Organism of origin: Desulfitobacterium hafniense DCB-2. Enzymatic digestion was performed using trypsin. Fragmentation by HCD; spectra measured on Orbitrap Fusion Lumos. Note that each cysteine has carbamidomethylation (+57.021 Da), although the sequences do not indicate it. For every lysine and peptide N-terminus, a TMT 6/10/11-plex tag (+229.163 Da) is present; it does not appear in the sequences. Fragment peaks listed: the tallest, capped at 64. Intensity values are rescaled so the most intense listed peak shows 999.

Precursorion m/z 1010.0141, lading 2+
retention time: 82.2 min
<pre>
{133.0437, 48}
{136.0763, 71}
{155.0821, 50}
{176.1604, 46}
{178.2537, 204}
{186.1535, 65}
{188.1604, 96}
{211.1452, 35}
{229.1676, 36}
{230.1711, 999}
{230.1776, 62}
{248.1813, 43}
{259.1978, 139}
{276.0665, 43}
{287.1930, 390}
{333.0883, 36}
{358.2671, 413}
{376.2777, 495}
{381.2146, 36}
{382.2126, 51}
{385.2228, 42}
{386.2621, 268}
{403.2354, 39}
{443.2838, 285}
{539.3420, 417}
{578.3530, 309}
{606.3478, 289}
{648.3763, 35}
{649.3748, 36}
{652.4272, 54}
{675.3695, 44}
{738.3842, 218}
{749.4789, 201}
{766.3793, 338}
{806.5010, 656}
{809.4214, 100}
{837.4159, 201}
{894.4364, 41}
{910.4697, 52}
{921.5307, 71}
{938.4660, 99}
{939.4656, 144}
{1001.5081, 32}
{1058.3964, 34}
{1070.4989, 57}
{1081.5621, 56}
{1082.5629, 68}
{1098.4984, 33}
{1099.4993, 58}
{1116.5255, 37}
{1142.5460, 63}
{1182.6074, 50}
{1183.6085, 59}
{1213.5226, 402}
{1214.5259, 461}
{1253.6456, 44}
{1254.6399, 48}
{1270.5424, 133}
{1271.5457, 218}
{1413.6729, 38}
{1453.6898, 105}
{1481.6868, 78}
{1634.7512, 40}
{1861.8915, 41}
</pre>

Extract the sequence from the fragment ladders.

Since the precursor at m/z 1010.0141 has charge 2+, its neutral mass is 2018.014 Da.

The y series is read from the C-terminus and starts from water plus a proton (19.018):
y1 376.2777: +357.2599 = K(+229.16)
y2 539.3420: +163.0643 = Y
y3 652.4272: +113.0852 = L/I
y4 749.4789: +97.0517 = P
y5 806.5010: +57.0221 = G
y6 921.5307: +115.0297 = D
y7 1081.5621: +160.0314 = C(+57.02)
y8 1182.6074: +101.0453 = T
y9 1253.6456: +71.0382 = A
y10 1413.6729: +160.0273 = C(+57.02)
Subtracting the last y ion from MH+: 605.35 = unidentified residues

b fragments, read from the N-terminus, starting with one proton (1.007):
b1 287.1930: +286.1857 = G with the terminal +229.16
b2 386.2621: +99.0691 = V
b3 443.2838: +57.0217 = G
b4 606.3478: +163.0640 = Y
b5 766.3793: +160.0315 = C(+57.02)
b6 837.4159: +71.0366 = A
b7 938.4660: +101.0501 = T
b8 1098.4984: +160.0324 = C(+57.02)
b9 1213.5226: +115.0242 = D
b10 1270.5424: +57.0198 = G

The matching peptide is GVGYCATCDGPLYK; 2018.001 Da is its calculated mass. The steps do not tell L from I, so the letters chosen there are not shown by the ladders.

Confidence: 99%
Ions assigned: 133.0437 [immonium C(cam)]; 136.0763 [immonium Y]; 155.0821 [internal-GP]; 211.1452 [internal-PL]; 230.1711 [tag ion]; 259.1978 [a1]; 276.0665 [internal-CD]; 287.1930 [b1]; 333.0883 [internal-CDG]; 358.2671 [a2]; 376.2777 [y1]; 386.2621 [b2]; 443.2838 [b3]; 539.3420 [y2]; 578.3530 [a4]; 606.3478 [b4]; 652.4272 [y3]; 738.3842 [a5]; 749.4789 [y4]; 766.3793 [b5]; 806.5010 [y5]; 809.4214 [a6]; 837.4159 [b6]; 910.4697 [a7]; 921.5307 [y6]; 938.4660 [b7]; 1001.5081 [p-17(2+)]; 1070.4989 [a8]; 1081.5621 [y7]; 1082.5629 [y7 M+1]; 1098.4984 [b8]; 1182.6074 [y8]; 1183.6085 [y8 M+1]; 1213.5226 [b9]; 1214.5259 [b9 M+1]; 1253.6456 [y9]; 1254.6399 [y9 M+1]; 1270.5424 [b10]; 1413.6729 [y10]